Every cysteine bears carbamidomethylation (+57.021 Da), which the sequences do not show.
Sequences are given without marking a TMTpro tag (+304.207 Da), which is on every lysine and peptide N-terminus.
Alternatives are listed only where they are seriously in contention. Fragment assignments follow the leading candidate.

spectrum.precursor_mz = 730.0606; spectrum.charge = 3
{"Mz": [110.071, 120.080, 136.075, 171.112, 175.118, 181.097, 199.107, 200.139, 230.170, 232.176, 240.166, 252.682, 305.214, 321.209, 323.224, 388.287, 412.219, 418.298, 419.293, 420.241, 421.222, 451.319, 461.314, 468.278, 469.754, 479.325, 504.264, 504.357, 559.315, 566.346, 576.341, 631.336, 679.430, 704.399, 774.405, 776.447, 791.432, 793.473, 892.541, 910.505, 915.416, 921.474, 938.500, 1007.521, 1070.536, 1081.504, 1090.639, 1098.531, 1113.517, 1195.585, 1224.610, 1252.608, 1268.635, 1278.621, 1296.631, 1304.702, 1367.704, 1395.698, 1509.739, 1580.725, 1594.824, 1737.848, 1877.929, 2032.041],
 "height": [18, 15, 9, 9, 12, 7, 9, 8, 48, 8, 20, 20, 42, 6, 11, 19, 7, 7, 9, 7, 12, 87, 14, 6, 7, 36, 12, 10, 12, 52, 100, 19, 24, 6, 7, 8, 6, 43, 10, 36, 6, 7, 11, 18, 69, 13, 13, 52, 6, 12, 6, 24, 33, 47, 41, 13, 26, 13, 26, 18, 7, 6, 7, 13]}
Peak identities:
mz,ion
451.32,y1+
566.35,y2+
679.43,y3+
793.47,y4+
892.54,y5+
1090.64,y7+
461.31,b1+
576.34,b2+
704.40,b3+
791.43,b4+
938.50,b5+
469.75,b5++
1098.53,b6+
1195.59,b7+
1296.63,b8+
1395.70,b9+
1509.74,b10+
1737.85,b12+
776.45,y4-NH3+
1594.82,y11-H2O+
559.32,b2-NH3+
774.41,b4-NH3+
921.47,b5-NH3+
1081.50,b6-NH3+
1278.62,b8-H2O+
910.51,a5+
1070.54,a6+
1268.64,a8+
1367.70,a9+
171.11,int. PT-CO
181.10,int. PT-H2O
199.11,int. PT
412.22,int. PTVN
120.08,F immonium
305.21,intact tag
Matches:
1. RN[+0.9840]QSFCPTVNLDK - 99%
PTMs: deamidation on N2
Theoretical neutral mass: 2187.1603 Da
Source protein: Large ribosomal subunit protein uL15 (Rpl27a, P14115)
Precursor neutral mass: 2187.160 Da
Order taken from the database: none

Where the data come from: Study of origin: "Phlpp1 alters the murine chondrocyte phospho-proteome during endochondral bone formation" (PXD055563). The sample derives from Mus musculus. Sample details: material: chondrocytes; extract: total protein (unenriched); fraction: 04. The protease used was trypsin. Mass spectrometer used: Orbitrap Fusion Lumos.